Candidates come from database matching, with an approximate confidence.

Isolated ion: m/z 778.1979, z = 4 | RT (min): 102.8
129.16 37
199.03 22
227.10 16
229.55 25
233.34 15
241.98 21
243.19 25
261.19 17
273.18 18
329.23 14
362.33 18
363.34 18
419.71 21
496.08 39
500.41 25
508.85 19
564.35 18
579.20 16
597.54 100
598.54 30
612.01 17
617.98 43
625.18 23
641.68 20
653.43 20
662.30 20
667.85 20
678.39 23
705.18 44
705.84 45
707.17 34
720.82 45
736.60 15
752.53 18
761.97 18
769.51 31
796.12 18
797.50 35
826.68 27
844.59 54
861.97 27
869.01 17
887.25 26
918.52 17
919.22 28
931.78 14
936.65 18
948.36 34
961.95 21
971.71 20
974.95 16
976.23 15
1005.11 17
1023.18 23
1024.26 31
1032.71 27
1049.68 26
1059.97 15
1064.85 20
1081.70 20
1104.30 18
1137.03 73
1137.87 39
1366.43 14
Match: PPSVAGAPDLSGLIELSRDPALDLKPVILR, probability 0.90
Bond coverage: 10 of 29
Peak labels:
500.41	y4
597.54	y5
617.98	y11^2
918.52	y16^2
974.95	y17^2
1059.97	y19^2
707.17	y19^3
887.25	y25^3
1005.11	y29^3
1049.68	b12
1137.03	b23^2
936.65	y8-17
363.34	b4-18 or y6^2
844.59	y23^3 or y15-18^2
598.54	y5 M+1

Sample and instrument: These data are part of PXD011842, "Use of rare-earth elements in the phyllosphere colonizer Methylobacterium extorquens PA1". Derived from Methylorubrum extorquens PA1. Sample conditions: strain: PA1; material: bacterial cells. The protein sample was treated with trypsin for digestion. Measured on Orbitrap Fusion (HCD). Fragment m/z values are accurate only to about 0.5.